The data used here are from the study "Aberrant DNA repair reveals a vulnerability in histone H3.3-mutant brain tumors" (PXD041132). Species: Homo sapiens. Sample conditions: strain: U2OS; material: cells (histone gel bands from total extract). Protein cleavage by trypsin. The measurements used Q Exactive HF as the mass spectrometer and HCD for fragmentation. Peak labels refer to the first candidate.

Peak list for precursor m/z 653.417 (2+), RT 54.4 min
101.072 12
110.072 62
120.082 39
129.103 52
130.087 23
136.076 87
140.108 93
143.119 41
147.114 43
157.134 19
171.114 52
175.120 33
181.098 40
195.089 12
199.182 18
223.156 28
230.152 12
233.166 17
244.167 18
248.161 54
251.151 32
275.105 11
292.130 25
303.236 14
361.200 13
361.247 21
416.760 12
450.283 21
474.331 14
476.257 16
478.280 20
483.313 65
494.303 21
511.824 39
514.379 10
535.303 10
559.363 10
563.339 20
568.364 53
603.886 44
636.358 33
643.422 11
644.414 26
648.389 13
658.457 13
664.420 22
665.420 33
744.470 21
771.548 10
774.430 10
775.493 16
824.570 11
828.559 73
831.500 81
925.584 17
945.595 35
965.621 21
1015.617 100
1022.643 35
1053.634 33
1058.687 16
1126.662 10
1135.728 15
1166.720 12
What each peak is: {"y1 +K": 147.11, "y2 +T": 248.16, "y3 +L": 361.25, "y4 +L": 474.33, "y5 +K(+56.03)": 658.46, "y6 +L": 771.55, "y7 +G": 828.56, "y8 +H": 965.62, "y8^2": 483.31, "y9 +G": 1022.64, "y9^2": 511.82, "y10 +L": 1135.73, "y10^2": 568.36, "y11^2 +A": 603.89, "b2 +VA": 171.11, "b5 +LGH": 478.28, "b6 +G": 535.30, "b7 +L": 648.39, "b8^2 +K(+56.03)": 416.76, "b9 +L": 945.60, "b10 +L": 1058.69, "y1-H2O": 129.10, "y1-NH3": 130.09, "y2-H2O": 230.15, "y10-H2O^2": 559.36, "a2": 143.12, "a5": 450.28, "prec-H2O^2": 644.41, "internal GH": 195.09, "imm. H": 110.07}
Best candidate: VALGHGLK(+56.03)LLTK
Probability: 90%
Modified residues: propionylation on K8 | Matched intensity: 48% | Cleavages seen: 11 of 11 | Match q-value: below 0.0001 | Source protein: FACT complex subunit SSRP1 (SSRP1, Q08945) | Position in protein: 56-67 | Species: Homo sapiens | Observed mass: 1304.819 Da | Residues the ladder does not order: none